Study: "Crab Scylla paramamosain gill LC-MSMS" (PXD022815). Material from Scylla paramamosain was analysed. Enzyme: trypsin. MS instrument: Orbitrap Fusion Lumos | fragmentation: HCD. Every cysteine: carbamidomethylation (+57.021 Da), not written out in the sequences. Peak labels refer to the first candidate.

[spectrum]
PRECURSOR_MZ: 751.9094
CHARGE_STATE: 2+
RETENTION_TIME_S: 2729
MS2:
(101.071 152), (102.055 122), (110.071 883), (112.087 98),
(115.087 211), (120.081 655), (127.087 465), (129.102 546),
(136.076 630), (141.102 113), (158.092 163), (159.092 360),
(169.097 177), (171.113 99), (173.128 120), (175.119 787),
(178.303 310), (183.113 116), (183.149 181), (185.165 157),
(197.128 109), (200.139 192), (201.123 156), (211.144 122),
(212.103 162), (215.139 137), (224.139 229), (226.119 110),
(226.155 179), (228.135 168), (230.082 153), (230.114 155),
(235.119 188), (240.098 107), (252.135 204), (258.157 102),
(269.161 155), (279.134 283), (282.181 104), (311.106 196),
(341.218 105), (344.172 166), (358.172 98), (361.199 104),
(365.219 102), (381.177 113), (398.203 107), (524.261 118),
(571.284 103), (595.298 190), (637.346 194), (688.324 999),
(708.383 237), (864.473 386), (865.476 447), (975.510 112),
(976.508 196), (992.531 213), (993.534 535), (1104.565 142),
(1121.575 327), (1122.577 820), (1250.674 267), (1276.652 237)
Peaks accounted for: 175.119 y1 +R, 361.199 y2 +W, 524.261 y3 +Y, 595.298 y4 +A, 708.383 y5 +L, 864.473 y7 +GV, 992.531 y8 +Q, 1121.575 y9 +E, 211.144 b2 +IP, 158.092 y1-NH3, 344.172 y2-NH3, 975.510 y8-NH3, 365.219 b3-NH3, 183.149 a2, 341.218 int GVLA, 398.203 int PK(carb)E, 101.071 immonium Q, 102.055 immonium E, 112.087 immonium R-NH3, 136.076 immonium Y, 159.092 immonium W
Hits:
1. IPK(carb)EQGVLAYWR, probability 0.90
Elemental formula: C70H107N19O18; Calculated mass: 1501.8041 Da; Mass error: +0.1 ppm; Intensity explained: 30%; Measured neutral mass: 1501.804 Da; Stretches of unproven order: I1-P2, G6-V7